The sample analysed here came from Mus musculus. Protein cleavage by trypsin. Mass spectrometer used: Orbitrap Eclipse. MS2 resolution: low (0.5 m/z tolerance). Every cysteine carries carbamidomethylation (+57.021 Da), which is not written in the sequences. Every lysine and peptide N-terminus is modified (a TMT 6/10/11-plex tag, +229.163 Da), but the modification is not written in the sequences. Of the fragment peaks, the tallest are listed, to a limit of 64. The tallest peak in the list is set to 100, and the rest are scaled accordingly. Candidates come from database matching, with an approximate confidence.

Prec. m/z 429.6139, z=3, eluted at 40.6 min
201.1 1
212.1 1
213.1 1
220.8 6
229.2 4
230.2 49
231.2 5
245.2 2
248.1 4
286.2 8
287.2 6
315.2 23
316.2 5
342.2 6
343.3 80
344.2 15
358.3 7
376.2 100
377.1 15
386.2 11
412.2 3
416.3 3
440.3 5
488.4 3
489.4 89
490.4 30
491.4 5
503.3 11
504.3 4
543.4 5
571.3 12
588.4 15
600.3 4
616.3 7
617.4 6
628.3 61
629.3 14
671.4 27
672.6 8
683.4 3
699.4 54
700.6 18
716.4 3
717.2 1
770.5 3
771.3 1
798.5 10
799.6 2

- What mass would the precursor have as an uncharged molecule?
  Applying (m/z − 1.00728) × 3 yields 1285.820 Da.

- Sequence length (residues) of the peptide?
  8 residues in total.

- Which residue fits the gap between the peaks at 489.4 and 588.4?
  With a residue mass of 99.1, valine (V) matches the gap of 99.0.

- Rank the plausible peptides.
  LPMGAVIK
Est. probability: 99%

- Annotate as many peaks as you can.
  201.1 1 none
212.1 1 none
213.1 1 none
220.8 6 none
229.2 4 none
230.2 49 none
231.2 5 none
245.2 2 y(2)++
248.1 4 none
286.2 8 none
287.2 6 none
315.2 23 none
316.2 5 none
342.2 6 none
343.3 80 b(1)
344.2 15 none
358.3 7 y(1)-H2O
376.2 100 y(1)
377.1 15 y(1) M+1
386.2 11 none
412.2 3 none
416.3 3 none
440.3 5 b(2)
488.4 3 none
489.4 89 y(2)
490.4 30 y(2) M+1
491.4 5 none
503.3 11 none
504.3 4 none
543.4 5 a(3)
571.3 12 b(3)
588.4 15 y(3)
600.3 4 none
616.3 7 none
617.4 6 none
628.3 61 b(4)
629.3 14 b(4) M+1
671.4 27 a(5)
672.6 8 none
683.4 3 none
699.4 54 b(5)
700.6 18 b(5) M+1
716.4 3 none
717.2 1 none
770.5 3 none
771.3 1 none
798.5 10 b(6)
799.6 2 b(6) M+1